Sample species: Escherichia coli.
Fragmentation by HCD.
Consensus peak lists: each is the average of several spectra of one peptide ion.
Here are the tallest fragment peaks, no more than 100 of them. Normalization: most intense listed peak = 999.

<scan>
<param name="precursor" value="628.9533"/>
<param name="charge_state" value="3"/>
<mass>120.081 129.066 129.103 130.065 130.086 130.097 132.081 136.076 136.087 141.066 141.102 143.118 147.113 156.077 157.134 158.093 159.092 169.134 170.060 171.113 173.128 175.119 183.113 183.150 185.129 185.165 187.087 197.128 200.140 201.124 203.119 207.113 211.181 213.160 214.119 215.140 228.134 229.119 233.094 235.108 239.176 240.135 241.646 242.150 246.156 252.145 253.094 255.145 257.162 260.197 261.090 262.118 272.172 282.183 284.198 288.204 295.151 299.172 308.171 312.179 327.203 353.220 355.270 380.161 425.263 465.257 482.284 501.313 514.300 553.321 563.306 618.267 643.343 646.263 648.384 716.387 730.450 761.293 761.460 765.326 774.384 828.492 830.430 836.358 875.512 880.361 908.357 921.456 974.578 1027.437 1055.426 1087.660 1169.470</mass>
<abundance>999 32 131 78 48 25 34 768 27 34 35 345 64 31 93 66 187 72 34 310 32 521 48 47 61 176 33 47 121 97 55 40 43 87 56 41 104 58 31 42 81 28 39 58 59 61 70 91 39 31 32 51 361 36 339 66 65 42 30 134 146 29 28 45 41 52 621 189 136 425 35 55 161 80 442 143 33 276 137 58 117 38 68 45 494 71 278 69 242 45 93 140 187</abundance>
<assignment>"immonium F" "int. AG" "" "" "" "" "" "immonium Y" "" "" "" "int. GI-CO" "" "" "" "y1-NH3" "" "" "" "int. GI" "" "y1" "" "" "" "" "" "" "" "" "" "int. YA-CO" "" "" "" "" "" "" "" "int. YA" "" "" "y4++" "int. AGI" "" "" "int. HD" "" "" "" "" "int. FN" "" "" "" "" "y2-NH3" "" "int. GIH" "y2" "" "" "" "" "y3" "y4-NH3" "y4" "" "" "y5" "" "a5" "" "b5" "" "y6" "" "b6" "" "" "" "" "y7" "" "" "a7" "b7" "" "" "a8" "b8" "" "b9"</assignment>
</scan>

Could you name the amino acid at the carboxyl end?
The residue is arginine (R).

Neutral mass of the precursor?
(m/z − 1.00728) × 3 = 1883.838 Da.

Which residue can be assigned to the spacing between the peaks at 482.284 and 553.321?
Delta = 71.037; match: alanine (A) (residue mass 71.037).

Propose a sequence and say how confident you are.
1. Q[-17.0265]SYFHDFFNYAGIHR [0.99]

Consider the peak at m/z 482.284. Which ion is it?
Peak m/z 482.284 -> y4: the last 4 residues (GIHR), charge 1+.

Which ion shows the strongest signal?
The m/z 120.081 peak is immonium F, meaning the immonium ion of phenylalanine.

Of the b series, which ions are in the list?
b5, b6, b7, b8 and b9.

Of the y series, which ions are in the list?
y1, y2, y3, y4, y5, y6 and y7.